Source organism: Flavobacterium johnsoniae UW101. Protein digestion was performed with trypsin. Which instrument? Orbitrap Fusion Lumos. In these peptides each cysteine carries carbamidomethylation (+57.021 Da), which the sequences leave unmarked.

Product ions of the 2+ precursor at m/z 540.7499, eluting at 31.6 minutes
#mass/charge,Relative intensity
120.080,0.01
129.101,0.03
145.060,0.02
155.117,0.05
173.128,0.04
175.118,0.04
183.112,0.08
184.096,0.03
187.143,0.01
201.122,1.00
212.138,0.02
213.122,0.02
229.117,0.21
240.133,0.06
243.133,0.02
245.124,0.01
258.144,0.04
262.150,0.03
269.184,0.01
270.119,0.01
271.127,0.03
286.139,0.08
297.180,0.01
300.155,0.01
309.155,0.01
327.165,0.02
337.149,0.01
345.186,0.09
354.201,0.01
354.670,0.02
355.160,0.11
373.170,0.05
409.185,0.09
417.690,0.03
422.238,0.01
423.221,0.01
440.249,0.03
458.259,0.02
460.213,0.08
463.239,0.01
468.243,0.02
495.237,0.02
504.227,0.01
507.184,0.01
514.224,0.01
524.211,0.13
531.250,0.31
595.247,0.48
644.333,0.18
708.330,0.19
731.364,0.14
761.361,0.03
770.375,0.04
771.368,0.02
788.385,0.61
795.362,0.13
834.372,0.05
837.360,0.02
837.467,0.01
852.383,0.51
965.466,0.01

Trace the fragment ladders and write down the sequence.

Taking the precursor at m/z 540.7499 with its charge of 2+, we get a neutral mass of 1079.485 Da.

y fragments, read from the C-terminus, starting with one water and one proton (19.018):
y1 175.118: +156.100 = R
y2 262.150: +87.032 = S
y3 409.185: +147.035 = M(+15.99)
y4 524.211: +115.026 = D
y5 595.247: +71.036 = A
y6 708.330: +113.083 = L/I
y7 795.362: +87.032 = S
y8 852.383: +57.021 = G
y9 965.466: +113.083 = L/I
Subtracting the last y ion from MH+: 115.03 = a gap consistent with D

From a start of one proton (1.007), the b ions read from the N-terminal end:
b2 229.117: +228.110 = a gap, perhaps D + L/I, or E + V, or M + P
b3 286.139: +57.022 = G
b4 373.170: +87.031 = S

What the steps support is <gap 115.03>LGSLADM(ox)SR; they leave the rest open. Any L could be I.

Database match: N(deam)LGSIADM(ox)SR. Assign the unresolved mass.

The gap of 115.03 is N(deam), calculated 115.027.
Peptide mass: 1079.492 Da (calculated).

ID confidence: 0.99
Peaks accounted for:
175.118 → y1
262.150 → y2
409.185 → y3
524.211 → y4
595.247 → y5
708.330 → y6
354.670 → y6++
795.362 → y7
852.383 → y8
965.466 → y9
229.117 → b2
286.139 → b3
373.170 → b4
245.124 → y2-NH3
345.186 → y3-CH4SO
460.213 → y4-CH4SO
507.184 → y4-NH3
531.250 → y5-CH4SO
644.333 → y6-CH4SO
731.364 → y7-CH4SO
788.385 → y8-CH4SO
834.372 → y8-H2O
417.690 → y8-H2O++
355.160 → b4-H2O
468.243 → b5-H2O
201.122 → a2
258.144 → a3
145.060 → GS internal
300.155 → IAD internal